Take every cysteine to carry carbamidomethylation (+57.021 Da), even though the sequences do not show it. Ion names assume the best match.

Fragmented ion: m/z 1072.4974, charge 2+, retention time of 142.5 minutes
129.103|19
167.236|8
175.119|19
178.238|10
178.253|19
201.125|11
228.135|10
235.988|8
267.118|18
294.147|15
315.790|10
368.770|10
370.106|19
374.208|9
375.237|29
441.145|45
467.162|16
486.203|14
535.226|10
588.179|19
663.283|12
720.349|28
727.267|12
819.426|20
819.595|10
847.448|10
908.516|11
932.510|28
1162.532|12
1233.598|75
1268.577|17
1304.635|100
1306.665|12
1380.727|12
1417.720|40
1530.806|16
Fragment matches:
mz,ion
1304.64,y12
1233.60,y11
1417.72,y13
375.24,y3
720.35,y6
932.51,y8
819.43,y7
175.12,y1
267.12,a2
467.16,b4
1530.81,y14
663.28,b6-CH4SO
201.13,internal VT
Suggested sequence: M[Oxidation]FGDM[Oxidation]LLAGEDLVTEDSLR
Confidence in the match: 0.99
Modified residues: oxidation on M1 and oxidation on M5 | Precursor error: -0.5 ppm | Share of listed intensity explained: 56% | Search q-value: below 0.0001 | From protein: Fatty acid synthase (fasn-1, P91871) | Residues: 57-75 | Observed mass: 2142.980 Da | Residues whose order the peaks leave open: M1-D4, G9-D11, T14-D16, S17-L18

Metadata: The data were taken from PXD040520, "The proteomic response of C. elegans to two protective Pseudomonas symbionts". The sample was sourced from Caenorhabditis elegans. The study asks how two protective Pseudomonas isolates from the natural C. elegans microbiota change the host proteome. Wild-type worms were raised on peptone-free medium plates with lawns of P. lurida MYb11, P. fluorescens MYb115 or the control E. coli OP50, and were harvested as young adults, with four biological replicates per diet. Recorded for this sample: material: whole body; genotype: wild type; treatment: Escherichia coli OP50 (control); time: 12 h post L4 (young adult); medium: peptone-free medium plates. The proteins underwent trypsin digestion. Spectra were acquired by HCD fragmentation; the instrument was Orbitrap Fusion Lumos.